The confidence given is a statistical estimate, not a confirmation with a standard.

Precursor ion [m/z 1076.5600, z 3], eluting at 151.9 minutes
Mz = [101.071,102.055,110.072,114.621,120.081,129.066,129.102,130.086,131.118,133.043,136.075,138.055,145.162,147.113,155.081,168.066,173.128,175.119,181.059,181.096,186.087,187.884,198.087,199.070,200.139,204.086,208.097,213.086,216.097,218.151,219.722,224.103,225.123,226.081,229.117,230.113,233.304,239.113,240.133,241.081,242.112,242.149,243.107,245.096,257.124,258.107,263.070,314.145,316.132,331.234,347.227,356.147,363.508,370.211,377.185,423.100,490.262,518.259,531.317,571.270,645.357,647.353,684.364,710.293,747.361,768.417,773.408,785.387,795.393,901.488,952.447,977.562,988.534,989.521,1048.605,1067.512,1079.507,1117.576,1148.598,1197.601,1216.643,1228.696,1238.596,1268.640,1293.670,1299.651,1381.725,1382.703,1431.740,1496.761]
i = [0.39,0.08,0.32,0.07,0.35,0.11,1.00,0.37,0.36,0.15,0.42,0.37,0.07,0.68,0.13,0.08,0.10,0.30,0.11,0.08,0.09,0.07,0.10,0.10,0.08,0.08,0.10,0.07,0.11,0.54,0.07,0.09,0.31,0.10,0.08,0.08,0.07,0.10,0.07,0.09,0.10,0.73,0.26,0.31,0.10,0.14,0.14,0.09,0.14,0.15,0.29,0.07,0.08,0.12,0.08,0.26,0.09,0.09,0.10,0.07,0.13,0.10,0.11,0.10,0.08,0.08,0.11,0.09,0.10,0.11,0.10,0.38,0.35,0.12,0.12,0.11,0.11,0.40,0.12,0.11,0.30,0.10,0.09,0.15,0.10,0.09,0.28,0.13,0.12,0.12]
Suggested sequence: LQQENSILRDALNQATSQVESKQNAELAK as its M+1 isotope [more likely than not, 65%]; else LQQENSILRDALN[Deamidated]QATSQVESKQNAELAK [less likely, 25%]
Source protein: Ribosome-binding protein 1 (RRBP1, Q9P2E9)
Protein positions: 798-826
Explained peaks under the best match: [(147.11, "y1"), (218.15, "y2"), (331.23, "y3"), (531.32, "y5"), (645.36, "y6"), (773.41, "y7"), (988.53, "y9"), (1117.58, "y10"), (1216.64, "y11"), (1431.74, "y13"), (242.15, "b2"), (370.21, "b3"), (1197.60, "b10"), (1268.64, "b11"), (1381.73, "b12"), (129.10, "y1-H2O"), (130.09, "y1-NH3"), (200.14, "y2-H2O"), (225.12, "b2-NH3"), (795.39, "b7-H2O"), (1496.76, "b27-NH3(2+)"), (314.15, "int. NQA"), (101.07, "imm. Q"), (102.06, "imm. E")]

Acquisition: The analysed material came from Homo sapiens. Proteolytic enzyme: trypsin. Fragmentation by HCD.